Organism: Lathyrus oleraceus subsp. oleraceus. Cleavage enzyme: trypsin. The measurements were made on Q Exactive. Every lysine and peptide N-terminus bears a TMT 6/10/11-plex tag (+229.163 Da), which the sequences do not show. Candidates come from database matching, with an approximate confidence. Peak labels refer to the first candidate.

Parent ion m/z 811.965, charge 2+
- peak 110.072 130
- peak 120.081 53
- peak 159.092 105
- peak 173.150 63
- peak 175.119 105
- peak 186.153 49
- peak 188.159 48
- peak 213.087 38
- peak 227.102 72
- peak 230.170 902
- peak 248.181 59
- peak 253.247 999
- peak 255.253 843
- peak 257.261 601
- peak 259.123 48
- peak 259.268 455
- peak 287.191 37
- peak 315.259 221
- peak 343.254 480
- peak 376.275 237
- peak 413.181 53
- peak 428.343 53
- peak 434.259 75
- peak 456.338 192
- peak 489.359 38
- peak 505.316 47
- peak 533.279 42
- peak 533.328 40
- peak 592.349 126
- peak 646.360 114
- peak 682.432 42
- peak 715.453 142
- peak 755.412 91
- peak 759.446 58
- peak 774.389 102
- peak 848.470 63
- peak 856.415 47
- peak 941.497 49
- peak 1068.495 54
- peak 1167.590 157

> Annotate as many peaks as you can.
376.275 is y1 +K; 505.316 is y2 +E; 592.349 is y3 +S; 755.412 is y4 +Y; 941.497 is y5 +W; 1167.590 is y7 +PE; 343.254 is b1 +L; 456.338 is b2 +L; 682.432 is b4 +PE; 315.259 is a1; 428.343 is a2; 413.181 is PEW internal; 159.092 is immonium W; 230.170 is intact tag

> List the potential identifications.
LLPEWYSEK
Match probability: 0.99